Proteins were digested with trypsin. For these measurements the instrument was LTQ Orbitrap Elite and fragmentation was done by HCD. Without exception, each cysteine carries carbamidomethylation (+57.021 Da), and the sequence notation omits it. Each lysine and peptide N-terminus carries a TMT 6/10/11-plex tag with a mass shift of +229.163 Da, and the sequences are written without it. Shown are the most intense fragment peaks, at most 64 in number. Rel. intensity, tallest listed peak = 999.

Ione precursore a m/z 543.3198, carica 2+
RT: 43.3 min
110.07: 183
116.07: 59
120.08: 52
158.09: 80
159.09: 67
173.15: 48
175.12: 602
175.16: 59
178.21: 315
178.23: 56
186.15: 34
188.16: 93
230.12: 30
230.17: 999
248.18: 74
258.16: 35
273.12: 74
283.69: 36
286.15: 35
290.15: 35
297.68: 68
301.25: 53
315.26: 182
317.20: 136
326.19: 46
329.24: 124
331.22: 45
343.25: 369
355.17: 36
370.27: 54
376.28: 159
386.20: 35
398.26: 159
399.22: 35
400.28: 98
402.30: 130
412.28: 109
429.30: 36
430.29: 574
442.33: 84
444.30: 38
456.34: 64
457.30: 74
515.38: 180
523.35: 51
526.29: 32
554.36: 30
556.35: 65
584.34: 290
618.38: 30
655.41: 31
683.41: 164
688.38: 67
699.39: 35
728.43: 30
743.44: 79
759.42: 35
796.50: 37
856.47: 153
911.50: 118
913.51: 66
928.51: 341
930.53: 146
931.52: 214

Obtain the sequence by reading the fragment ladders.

The precursor sits at m/z 543.3198 with charge 2+, so the neutral mass is 1084.625 Da.

The y-ion series, read from the C-terminus, with a start of 19.018 (water plus a proton):
y1 175.12: +156.10 = R
y2 290.15: +115.03 = D
y 688.38: +398.23 = a gap of unknown composition
y 759.42: +71.04 = A
From: last y ion; to: whole peptide (MH+); difference: 326.21 = P with the terminal +229.16

b series read N-terminus first; origin at a proton (1.007):
b2 398.26: +397.25 = a gap (could be A + P, after taking off the terminal +229.16, in either order)
b3 584.34: +186.08 = W
b4 683.41: +99.07 = V
b5 796.50: +113.09 = L/I
Whole peptide (MH+, less water) minus the last b ion: 271.12 = a gap (could be D + R, in either order)

Peptide: PAWVLDR | calculated mass: 1084.623 Da. Note that the steps do not separate L from I.

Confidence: 0.99
Labelled peaks: y1 (175.12), y2 (290.15), y5 (688.38), y6 (759.42), b2 (398.26), b3 (584.34), b4 (683.41), b5 (796.50), y1-NH3 (158.09), y2-NH3 (273.12), y3-NH3 (386.20), a2 (370.27), a3 (556.35), W immonium (159.09), whole tag (230.17)